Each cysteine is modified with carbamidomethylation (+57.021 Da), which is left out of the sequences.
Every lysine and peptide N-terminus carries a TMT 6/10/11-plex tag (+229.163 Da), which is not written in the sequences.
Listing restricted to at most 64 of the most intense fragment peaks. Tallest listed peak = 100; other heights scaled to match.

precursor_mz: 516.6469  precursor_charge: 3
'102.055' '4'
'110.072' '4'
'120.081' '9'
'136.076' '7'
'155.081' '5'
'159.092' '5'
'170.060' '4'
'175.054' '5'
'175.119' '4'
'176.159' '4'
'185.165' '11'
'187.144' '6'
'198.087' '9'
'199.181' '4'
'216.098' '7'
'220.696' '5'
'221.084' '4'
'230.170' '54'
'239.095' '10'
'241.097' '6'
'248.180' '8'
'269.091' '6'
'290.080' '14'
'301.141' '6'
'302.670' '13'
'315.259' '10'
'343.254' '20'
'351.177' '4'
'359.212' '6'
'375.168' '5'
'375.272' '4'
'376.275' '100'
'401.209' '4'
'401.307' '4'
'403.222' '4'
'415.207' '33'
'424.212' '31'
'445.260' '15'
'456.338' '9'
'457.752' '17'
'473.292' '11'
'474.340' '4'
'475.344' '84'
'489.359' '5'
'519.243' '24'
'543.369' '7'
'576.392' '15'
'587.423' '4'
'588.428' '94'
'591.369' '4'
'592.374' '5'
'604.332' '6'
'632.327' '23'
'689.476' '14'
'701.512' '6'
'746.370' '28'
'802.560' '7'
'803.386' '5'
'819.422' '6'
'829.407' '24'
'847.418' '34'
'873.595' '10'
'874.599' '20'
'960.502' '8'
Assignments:
y1	376.275
y3	588.428
y2	475.344
intact tag	230.170
b5	847.418
b4	746.370
b2	519.243
b5-H2O	829.407
b3	632.327
int NT-H2O	198.087
b6	960.502
y5	802.560
int NT	216.098
y4	701.512
a5	819.422
b1	359.212
a3	604.332
immonium E	102.055
Best hit: ECINTILVK
Assignment confidence: secure, 99%
Modified residues: only the fixed ones
Chemical formula: C63[13C]8H124N14[15N]2O19S
Monoisotopic mass: 1546.9158 Da
Error: +2.0 ppm
Bond coverage: 8 of 8
Order taken from the database: none

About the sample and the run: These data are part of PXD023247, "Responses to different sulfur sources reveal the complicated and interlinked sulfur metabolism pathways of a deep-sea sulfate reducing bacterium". Origin (species): Oceanidesulfovibrio marinus. The sample: run type: fraction series; strain: CS1; material: cells. The proteins had been digested by trypsin. The fragmentation method was HCD, and the measurements were made on Q Exactive Plus.